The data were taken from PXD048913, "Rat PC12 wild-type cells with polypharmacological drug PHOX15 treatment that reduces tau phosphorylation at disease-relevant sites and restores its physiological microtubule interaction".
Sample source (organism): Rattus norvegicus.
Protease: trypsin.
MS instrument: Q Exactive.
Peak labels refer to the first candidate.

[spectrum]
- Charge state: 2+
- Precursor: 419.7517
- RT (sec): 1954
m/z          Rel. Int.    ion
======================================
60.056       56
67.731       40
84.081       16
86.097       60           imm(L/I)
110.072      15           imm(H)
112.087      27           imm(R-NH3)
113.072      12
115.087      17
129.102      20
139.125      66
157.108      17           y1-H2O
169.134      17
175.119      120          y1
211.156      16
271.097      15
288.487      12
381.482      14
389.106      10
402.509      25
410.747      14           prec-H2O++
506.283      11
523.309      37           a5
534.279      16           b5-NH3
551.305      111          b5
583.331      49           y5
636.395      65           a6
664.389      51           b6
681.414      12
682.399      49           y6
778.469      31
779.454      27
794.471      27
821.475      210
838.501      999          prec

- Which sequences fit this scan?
    RVGTHIR, probable, 90%